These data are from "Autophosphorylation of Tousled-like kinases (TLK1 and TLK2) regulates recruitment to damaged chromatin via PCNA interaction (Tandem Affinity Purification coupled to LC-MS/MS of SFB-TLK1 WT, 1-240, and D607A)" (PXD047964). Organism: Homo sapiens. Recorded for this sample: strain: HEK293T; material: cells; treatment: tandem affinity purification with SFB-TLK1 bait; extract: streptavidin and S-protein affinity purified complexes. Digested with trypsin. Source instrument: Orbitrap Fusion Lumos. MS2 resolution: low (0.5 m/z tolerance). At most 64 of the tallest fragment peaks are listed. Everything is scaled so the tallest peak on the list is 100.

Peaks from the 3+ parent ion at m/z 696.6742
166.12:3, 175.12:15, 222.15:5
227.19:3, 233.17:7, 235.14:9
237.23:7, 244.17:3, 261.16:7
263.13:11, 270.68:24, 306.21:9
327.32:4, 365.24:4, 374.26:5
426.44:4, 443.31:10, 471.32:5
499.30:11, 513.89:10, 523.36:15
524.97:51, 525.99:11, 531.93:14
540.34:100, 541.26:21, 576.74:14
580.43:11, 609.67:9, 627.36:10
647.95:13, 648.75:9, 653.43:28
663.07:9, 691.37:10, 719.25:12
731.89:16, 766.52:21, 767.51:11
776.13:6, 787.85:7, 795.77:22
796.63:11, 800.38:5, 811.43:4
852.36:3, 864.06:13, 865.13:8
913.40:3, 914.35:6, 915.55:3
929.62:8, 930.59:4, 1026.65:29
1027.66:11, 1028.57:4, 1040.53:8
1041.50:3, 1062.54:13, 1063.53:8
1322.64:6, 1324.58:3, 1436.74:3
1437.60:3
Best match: FDVHQLANDPYLLPHMR and a sodium ion in place of a proton (+21.982 Da), position not fixed by the fragments
How sure: 90%
Protein's organism: Homo sapiens | Precursor neutral mass: 2087.001 Da
Ions assigned:
166.12:3 (?), 175.12:15 (y1), 222.15:5 (y3^2)
227.19:3 (?), 233.17:7 (?), 235.14:9 (a2)
237.23:7 (?), 244.17:3 (?), 261.16:7 (?)
263.13:11 (b2), 270.68:24 (y4^2), 306.21:9 (y2)
327.32:4 (y5^2), 365.24:4 (?), 374.26:5 (?)
426.44:4 (?), 443.31:10 (y3), 471.32:5 (a4)
499.30:11 (b4), 513.89:10 (y8^2), 523.36:15 (?)
524.97:51 (y13-H2O^3), 525.99:11 (?), 531.93:14 (b9^2)
540.34:100 (y4), 541.26:21 (y4 M+1), 576.74:14 (y14^3)
580.43:11 (b10^2), 609.67:9 (y15^3), 627.36:10 (b5)
647.95:13 (y16^3), 648.75:9 (?), 653.43:28 (y5)
663.07:9 (?), 691.37:10 (?), 719.25:12 (?)
731.89:16 (?), 766.52:21 (y6), 767.51:11 (y6 M+1)
776.13:6 (?), 787.85:7 (?), 795.77:22 (y13^2)
796.63:11 (?), 800.38:5 (?), 811.43:4 (b7)
852.36:3 (?), 864.06:13 (y14^2), 865.13:8 (?)
913.40:3 (y15^2), 914.35:6 (?), 915.55:3 (?)
929.62:8 (y7), 930.59:4 (y7 M+1), 1026.65:29 (y8)
1027.66:11 (y8 M+1), 1028.57:4 (?), 1040.53:8 (?)
1041.50:3 (?), 1062.54:13 (b9), 1063.53:8 (b9 M+1)
1322.64:6 (b11), 1324.58:3 (?), 1436.74:3 (?)
1437.60:3 (?)